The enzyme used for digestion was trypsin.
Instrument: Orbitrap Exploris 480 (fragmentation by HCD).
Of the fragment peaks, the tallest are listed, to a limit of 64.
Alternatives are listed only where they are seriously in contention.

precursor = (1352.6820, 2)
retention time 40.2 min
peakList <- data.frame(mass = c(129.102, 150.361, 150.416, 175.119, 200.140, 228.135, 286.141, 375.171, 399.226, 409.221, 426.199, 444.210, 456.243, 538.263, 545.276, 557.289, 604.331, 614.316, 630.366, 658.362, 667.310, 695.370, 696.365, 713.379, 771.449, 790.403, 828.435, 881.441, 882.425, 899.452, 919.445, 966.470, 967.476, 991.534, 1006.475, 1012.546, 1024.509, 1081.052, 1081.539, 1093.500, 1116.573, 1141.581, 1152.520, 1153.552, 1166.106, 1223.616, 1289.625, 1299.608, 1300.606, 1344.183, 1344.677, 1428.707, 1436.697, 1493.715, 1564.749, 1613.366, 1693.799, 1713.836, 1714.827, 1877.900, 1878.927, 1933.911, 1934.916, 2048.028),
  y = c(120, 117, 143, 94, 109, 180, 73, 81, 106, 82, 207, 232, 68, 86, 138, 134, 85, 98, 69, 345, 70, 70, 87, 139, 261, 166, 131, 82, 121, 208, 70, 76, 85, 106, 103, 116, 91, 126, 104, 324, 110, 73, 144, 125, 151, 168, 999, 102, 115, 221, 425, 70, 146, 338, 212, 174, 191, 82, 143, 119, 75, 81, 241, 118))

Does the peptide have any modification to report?
No, none.

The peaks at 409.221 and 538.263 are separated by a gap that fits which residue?
Here the gap is 129.042, a match for glutamate (E) with its residue mass of 129.043.

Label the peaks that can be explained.
175.12 is y1, 409.22 is y3, 538.26 is y4, 667.31 is y5, 966.47 is y7, 1299.61 is y10, 1713.84 is y14, 1933.91 is y16, 375.17 is b3, 545.28 is b5, 658.36 is b6, 771.45 is b7, 991.53 is b9, 630.37 is a6, 1344.18 is p-NH3++, 286.14 is internal-DVA, 399.23 is internal-DVAI, 967.48 is y7 iso1, 1300.61 is y10 iso1, 1344.68 is p-NH3++ iso1, 1714.83 is y14 iso1

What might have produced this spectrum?
MKDVAIIGYGQTKFGELWEESFR
Estimated probability: 0.99

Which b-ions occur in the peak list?
b3, b5, b6, b7 and b9.